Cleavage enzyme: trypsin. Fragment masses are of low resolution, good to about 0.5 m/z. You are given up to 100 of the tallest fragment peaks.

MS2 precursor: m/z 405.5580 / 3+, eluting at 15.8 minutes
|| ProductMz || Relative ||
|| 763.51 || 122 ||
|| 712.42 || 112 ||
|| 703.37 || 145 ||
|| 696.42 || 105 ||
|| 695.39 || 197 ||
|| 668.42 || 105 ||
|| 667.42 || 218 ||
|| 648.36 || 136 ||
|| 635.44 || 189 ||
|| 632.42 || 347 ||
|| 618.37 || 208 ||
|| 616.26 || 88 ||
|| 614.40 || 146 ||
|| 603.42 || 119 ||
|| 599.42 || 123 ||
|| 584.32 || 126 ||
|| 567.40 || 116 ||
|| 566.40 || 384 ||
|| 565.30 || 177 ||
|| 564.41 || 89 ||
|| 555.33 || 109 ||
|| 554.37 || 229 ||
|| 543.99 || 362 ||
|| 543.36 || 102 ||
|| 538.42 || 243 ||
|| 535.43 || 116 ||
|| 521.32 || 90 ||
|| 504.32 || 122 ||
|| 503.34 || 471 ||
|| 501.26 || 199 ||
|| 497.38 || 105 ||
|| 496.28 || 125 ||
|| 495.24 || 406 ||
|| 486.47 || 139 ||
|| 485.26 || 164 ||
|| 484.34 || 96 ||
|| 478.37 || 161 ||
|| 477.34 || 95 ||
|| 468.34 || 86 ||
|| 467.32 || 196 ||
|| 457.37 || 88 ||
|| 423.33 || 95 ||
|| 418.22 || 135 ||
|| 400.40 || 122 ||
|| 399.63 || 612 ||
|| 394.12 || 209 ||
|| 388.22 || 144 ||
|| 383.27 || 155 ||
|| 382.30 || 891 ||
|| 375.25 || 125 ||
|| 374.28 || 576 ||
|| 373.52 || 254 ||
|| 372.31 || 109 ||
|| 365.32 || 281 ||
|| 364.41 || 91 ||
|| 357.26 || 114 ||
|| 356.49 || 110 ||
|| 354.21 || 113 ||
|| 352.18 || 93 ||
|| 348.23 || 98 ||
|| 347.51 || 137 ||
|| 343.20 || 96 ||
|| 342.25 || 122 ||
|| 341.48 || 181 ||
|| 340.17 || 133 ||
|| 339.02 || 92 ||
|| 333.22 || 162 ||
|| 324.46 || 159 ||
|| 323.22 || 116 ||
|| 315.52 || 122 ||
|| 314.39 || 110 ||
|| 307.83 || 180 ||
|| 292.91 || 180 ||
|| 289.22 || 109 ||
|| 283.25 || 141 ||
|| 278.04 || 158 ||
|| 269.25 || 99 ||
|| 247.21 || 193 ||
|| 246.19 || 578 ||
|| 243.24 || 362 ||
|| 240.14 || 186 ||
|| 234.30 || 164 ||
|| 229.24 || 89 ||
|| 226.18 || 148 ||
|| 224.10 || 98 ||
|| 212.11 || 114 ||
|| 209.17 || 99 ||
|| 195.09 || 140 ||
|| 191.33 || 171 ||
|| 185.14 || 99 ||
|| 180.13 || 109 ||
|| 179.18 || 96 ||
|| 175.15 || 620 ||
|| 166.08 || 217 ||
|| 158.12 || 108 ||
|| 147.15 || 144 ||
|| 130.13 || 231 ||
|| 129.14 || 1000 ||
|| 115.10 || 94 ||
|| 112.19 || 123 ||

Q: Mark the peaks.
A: 175.15 y1, 246.19 y2, 374.28 y3, 503.34 y4, 632.42 y5, 703.37 y6, 543.99 y9^2+, 243.24 b2, 712.42 b6, 485.26 b8^2+ or y4-18, 399.63 precursor-18^3+, 375.25 y3 M+1, 504.32 y4 M+1

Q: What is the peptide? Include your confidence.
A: QNRLAEEKAR (secure, 99%)

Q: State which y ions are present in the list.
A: y1, y2, y3, y4, y5, y6 and y9.